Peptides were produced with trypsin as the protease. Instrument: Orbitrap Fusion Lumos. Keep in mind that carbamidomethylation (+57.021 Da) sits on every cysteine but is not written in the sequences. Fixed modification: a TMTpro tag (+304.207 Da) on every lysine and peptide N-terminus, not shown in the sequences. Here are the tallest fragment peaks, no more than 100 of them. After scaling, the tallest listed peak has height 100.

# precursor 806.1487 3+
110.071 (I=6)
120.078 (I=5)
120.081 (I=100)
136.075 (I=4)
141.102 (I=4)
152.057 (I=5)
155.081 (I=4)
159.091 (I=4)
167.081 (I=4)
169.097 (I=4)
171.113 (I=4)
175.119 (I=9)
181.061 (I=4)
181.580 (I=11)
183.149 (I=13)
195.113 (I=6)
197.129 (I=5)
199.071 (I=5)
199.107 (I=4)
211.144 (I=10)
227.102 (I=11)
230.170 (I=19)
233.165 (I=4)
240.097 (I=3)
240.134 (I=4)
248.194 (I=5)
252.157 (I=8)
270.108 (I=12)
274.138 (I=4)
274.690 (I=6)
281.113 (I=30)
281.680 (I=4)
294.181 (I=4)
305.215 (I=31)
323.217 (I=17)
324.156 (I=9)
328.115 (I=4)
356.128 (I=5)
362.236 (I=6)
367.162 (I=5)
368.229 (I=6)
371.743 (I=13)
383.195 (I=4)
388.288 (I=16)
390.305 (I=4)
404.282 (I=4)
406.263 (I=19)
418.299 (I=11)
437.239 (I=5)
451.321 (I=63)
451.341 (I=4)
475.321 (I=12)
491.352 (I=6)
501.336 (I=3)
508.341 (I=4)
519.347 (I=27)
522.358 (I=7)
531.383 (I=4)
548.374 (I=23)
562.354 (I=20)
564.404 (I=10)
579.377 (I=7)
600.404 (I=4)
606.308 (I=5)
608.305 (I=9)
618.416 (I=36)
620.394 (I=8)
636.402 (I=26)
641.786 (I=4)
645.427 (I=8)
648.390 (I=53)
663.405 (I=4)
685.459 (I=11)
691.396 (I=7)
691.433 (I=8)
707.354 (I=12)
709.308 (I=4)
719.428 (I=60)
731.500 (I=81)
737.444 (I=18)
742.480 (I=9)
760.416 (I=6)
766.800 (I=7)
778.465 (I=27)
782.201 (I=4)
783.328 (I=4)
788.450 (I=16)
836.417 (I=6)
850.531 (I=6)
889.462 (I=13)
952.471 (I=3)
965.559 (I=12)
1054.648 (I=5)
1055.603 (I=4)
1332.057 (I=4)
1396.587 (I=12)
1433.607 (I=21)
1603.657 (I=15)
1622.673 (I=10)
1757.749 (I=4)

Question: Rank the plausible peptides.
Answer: LTVLPPELGNLDLTGQK
Match confidence: 0.99
Not ruled out: nothing close

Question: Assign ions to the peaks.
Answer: b4 (731.50) | y1 (451.32) | b3 (618.42) | tag ion (305.22) | b2 (519.35) | y3 (636.40) | y2-NH3 (562.35) | y4 (737.44) | y6 (965.56) | b1 (418.30) | int. PPE (324.16) | int. PPELGN (608.31) | y2 (579.38) | a2 (491.35) | y5 (850.53) | int. LPPE (437.24) | b7 (1054.65) | y2-NH3^2+ (281.68) | b3-H2O (600.40) | a1 (390.31) | b2-H2O (501.34)